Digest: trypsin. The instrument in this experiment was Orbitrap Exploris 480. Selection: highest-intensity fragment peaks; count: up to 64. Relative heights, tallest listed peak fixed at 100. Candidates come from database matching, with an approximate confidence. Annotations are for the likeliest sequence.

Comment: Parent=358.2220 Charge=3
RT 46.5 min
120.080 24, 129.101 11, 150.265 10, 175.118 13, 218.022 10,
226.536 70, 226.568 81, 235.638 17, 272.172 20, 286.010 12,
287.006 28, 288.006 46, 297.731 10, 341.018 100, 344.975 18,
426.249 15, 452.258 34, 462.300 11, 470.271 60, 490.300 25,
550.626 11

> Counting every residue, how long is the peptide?
The peptide is 9 residues long.

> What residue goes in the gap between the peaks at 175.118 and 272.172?
Gap 97.054: proline (P), residue mass 97.053.

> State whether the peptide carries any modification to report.
No, there is none to report.

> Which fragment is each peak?
y1 +R: 175.118
y2 +P: 272.172
y4 +PT: 470.271
y4^2: 235.638
b4: 490.300
y4-18: 452.258
Imm-F: 120.080

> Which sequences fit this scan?
KLTFLPTPR
Probability correct: 0.99
Not ruled out: none in contention

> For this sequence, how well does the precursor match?
Theory gives m/z 358.2220; the error is then +0.1 ppm.

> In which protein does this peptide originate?
Type I pullulanase (pulA, A0A7V4KEW2, Fervidobacterium pennivorans), residues 386 to 394.

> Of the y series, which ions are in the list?
y1, y2 and y4.

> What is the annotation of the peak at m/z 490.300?
Peak at m/z 490.300, assigned b4: the first 4 residues (KLTF), charge 1+.